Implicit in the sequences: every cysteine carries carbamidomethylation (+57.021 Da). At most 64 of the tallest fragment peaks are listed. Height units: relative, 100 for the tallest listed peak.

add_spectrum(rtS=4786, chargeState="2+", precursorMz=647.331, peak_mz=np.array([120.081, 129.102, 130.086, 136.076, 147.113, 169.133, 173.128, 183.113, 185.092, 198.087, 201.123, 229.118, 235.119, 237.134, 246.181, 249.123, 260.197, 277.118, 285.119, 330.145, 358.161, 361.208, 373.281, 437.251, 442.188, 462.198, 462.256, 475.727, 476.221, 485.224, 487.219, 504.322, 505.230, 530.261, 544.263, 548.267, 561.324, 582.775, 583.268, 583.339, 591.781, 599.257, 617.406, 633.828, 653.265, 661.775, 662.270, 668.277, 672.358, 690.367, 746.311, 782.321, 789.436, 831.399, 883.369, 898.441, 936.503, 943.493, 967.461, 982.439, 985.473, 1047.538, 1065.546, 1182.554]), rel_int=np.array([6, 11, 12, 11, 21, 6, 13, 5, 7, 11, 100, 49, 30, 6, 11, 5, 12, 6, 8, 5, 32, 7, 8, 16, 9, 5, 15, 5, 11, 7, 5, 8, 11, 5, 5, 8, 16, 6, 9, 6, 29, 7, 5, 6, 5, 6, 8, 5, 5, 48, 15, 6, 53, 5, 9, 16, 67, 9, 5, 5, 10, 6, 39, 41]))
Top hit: DLQ(+0.98)FVEVTDVK
Probability correct: 0.99
Mods: deamidation on Q3
Elemental formula: C58H92N12O21
Calculated mass: 1292.6500 Da
Intensity explained: 56%
Bonds covered: 9 of 10
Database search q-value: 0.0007
Protein match: Fibronectin (FN1, P02751)
Protein positions: 912-922
Measured neutral mass: 1292.647 Da
Residues the ladder does not order: D1-L2
Assignments: y1 (147.11), y2 (246.18), y3 (361.21), y4 (462.26), y5 (561.32), y6 (690.37), y7 (789.44), y8 (936.50), y9 (1065.55), b2 (229.12), b3 (358.16), b4 (505.23), y1-H2O (129.10), y1-NH3 (130.09), y6-H2O (672.36), y9-H2O (1047.54), b4-H2O (487.22), a2 (201.12), int. Q(+0.98)F-CO (249.12), int. Q(+0.98)F (277.12), imm(F) (120.08)

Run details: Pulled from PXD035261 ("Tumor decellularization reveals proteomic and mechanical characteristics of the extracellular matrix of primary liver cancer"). The analysed material came from Homo sapiens. Proteolysis was carried out with trypsin. Fragmentation was carried out by HCD, with Orbitrap Fusion Lumos as the instrument.